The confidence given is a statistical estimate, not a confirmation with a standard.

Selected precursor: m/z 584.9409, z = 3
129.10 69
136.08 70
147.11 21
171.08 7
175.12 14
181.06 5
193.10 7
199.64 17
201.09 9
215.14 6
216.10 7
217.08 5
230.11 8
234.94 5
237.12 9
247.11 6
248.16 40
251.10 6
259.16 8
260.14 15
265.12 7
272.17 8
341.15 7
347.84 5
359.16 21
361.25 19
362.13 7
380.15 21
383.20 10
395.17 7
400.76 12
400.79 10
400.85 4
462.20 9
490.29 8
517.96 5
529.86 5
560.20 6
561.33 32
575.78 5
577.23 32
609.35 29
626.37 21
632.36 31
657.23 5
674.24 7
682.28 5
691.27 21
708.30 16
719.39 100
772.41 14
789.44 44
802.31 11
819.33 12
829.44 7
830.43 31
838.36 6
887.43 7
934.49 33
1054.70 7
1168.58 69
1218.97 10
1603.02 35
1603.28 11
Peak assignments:
- y_1-H2O, 129.10
- y_1, 147.11
- internal-SAA, 230.11
- y_2, 248.16
- b_2, 260.14
- internal-SAAE, 359.16
- y_3, 361.25
- b_4, 462.20
- y_4, 490.29
- b_5-NH3, 560.20
- y_5, 561.33
- b_5, 577.23
- y_6, 632.36
- b_6-NH3, 674.24
- b_6, 691.27
- y_7, 719.39
- b_7-NH3, 802.31
- b_7, 819.33
- y_8-H2O, 829.44
- y_8-NH3, 830.43
- y_9, 934.49
Candidate: KMSDDNQSQSAAEITK (very high)
Elemental formula: C69H117N21O30S; Explained intensity: 48%; Backbone bonds with an ion: 12 of 15; Protein match: Dymeclin (A0A3Q0KI24); Taxon: Schistosoma mansoni; Neutral mass: 1751.801 Da; Order not shown by the fragments: K1-M2, S3-D4, S8-Q9

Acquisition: Sample source (organism): Schistosoma mansoni. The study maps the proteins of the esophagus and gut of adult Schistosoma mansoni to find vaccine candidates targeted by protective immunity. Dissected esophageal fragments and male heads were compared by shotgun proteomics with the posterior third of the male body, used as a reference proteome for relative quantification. Cleaved with trypsin.